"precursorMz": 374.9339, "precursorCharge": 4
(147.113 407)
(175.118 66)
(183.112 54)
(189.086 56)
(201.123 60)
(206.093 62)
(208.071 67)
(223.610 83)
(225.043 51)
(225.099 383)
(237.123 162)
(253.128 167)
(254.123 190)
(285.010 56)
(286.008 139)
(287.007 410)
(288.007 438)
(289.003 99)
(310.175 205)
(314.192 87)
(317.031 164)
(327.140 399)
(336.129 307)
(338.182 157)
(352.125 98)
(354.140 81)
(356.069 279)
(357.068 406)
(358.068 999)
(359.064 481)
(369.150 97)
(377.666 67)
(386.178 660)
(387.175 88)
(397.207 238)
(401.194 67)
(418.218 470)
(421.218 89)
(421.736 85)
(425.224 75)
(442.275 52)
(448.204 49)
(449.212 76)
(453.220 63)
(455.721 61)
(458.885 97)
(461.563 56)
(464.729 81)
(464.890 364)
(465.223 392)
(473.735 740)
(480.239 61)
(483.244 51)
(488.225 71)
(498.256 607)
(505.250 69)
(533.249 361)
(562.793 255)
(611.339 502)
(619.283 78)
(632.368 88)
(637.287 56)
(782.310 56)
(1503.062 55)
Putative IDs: {"NRDFESHITSYK": "99%"}
Modified residues: none | Theoretical neutral mass: 1495.7056 Da | Precursor mass error: +0.6 ppm | Intensity explained: 40% | Backbone bonds with an ion: 9 of 11 | Precursor neutral mass: 1495.706 Da
Peak labels: {"147.113": "y1", "254.123": "b2-NH3", "310.175": "y2", "336.129": "int(ESH-H2O)", "338.182": "int(SHI)", "354.140": "int(ESH)", "369.150": "b3-NH3", "386.178": "b3", "397.207": "y3", "418.218": "y7^2", "461.563": "y11^3", "473.735": "y8-H2O^2", "480.239": "y4-H2O", "498.256": "y4", "505.250": "a4", "533.249": "b4", "611.339": "y5"}

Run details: The sample comes from Homo sapiens. Conditions of this sample: strain: NB4; material: cells; medium: RPMI-1640; method: label-free nanoLC-MS/MS, Q Exactive, Top10 HCD. Precursors were fragmented using HCD.